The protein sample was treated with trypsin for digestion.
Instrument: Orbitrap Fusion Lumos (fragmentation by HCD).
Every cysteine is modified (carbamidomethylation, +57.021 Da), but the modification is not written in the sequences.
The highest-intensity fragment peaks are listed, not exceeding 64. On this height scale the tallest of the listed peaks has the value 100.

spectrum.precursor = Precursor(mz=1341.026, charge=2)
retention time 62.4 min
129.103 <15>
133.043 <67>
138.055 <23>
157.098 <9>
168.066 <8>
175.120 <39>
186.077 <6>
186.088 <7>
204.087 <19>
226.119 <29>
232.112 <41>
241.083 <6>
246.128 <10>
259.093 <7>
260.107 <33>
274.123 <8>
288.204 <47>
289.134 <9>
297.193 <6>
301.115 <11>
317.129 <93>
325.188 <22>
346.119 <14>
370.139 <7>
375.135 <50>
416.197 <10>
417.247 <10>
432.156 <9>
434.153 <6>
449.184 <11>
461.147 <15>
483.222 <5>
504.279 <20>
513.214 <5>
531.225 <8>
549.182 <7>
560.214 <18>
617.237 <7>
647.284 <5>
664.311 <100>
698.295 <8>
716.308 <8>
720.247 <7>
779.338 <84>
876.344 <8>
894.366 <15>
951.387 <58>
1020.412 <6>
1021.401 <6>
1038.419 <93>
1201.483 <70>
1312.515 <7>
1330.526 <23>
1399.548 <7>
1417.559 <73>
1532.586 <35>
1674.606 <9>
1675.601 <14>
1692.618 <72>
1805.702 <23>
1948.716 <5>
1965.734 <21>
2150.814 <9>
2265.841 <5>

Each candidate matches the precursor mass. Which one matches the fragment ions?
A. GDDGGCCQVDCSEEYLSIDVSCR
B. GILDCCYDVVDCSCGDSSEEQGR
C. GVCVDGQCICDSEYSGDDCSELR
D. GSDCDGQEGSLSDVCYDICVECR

Which one? C, GVCVDGQCICDSEYSGDDCSELR. Totals of matched b and y ions: 2 for A, 2 for B, 25 for C and 3 for D.

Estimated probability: 99%
Identified fragments: 175.120 [y1 +R], 288.204 [y2 +L], 417.247 [y3 +E], 504.279 [y4 +S], 664.311 [y5 +C], 779.338 [y6 +D], 894.366 [y7 +D], 951.387 [y8 +G], 1038.419 [y9 +S], 1201.483 [y10 +Y], 1330.526 [y11 +E], 1417.559 [y12 +S], 1532.586 [y13 +D], 1692.618 [y14 +C], 1805.702 [y15 +I], 1965.734 [y16 +C], 2150.814 [y18 +GQ], 2265.841 [y19 +D], 1312.515 [y22 2+ +VCV], 157.098 [b2 +GV], 317.129 [b3 +C], 416.197 [b4 +V], 531.225 [b5 +D], 716.308 [b7 +GQ], 876.344 [b8 +C], 647.284 [y5-NH3], 1020.412 [y9-H2O], 1021.401 [y9-NH3], 1399.548 [y12-H2O], 1674.606 [y14-H2O], 1675.601 [y14-NH3], 1948.716 [y16-NH3], 513.214 [b5-H2O], 698.295 [b7-H2O], 129.103 [a2], 289.134 [a3], 186.088 [int(GQ)], 232.112 [int(VC-CO)], 246.128 [int(CI-CO)], 260.107 [int(VC)], 274.123 [int(CI)], 301.115 [int(DGQ)], 346.119 [int(GQC)], 375.135 [int(CVD)], 432.156 [int(CVDG)], 434.153 [int(CIC)], 461.147 [int(DGQC)], 549.182 [int(CICD)], 133.043 [immonium C(cam)]